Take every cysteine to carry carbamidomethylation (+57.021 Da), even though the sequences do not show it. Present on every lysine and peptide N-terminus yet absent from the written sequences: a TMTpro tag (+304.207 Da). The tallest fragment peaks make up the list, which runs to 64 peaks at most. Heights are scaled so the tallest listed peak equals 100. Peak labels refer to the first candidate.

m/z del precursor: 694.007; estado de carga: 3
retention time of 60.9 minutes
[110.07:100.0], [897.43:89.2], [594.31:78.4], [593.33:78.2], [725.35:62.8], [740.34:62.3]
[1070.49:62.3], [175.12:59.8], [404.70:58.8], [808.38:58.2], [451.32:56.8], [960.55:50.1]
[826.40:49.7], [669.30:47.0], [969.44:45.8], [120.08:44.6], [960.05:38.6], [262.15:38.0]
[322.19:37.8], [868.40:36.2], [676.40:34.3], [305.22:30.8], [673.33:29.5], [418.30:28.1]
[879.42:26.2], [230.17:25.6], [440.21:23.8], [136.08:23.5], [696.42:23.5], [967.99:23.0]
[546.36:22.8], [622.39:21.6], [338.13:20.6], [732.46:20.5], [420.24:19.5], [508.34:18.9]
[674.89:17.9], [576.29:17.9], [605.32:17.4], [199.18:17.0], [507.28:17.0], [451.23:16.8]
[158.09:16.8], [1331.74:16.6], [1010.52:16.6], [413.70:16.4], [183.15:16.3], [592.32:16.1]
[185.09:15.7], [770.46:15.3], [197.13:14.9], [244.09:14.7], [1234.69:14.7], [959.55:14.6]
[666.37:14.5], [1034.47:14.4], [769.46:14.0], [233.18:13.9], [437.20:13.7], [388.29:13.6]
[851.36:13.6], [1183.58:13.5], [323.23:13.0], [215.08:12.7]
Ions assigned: 175.12 (y(1)); 322.19 (y(2)); 451.23 (y(3)); 669.30 (y(5)); 740.34 (y(6)); 868.40 (y(7)); 969.44 (y(8)); 1070.49 (y(9)); 1183.58 (y(10)); 420.24 (b(1)); 507.28 (b(2)); 594.31 (b(3)); 725.35 (b(4)); 826.40 (b(5)); 897.43 (b(6)); 1010.52 (b(7)); 158.09 (y(1)-NH3); 851.36 (y(7)-NH3); 576.29 (b(3)-H2O); 808.38 (b(5)-H2O); 879.42 (b(6)-H2O); 120.08 (Imm-F); 305.22 (intact tag)
Peptide: DSSMTAITTQASMEFR (high)
Modified residues: only the fixed ones
Chemical formula: C80[13C]7H143N21[15N]2O31S2
Matched intensity: 47%
Protein: Ral GTPase-activating protein subunit beta (RALGAPB, Q86X10)
Taxon: Homo sapiens
Observed mass: 2078.999 Da

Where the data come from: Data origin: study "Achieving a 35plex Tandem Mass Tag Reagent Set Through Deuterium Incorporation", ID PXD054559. Biological source: Homo sapiens. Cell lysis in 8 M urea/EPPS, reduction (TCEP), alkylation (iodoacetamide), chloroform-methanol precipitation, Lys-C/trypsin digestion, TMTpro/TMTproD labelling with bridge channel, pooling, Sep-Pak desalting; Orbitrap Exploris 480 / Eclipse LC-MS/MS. The sample: material: cells. Protease for the digest: trypsin. These are HCD spectra.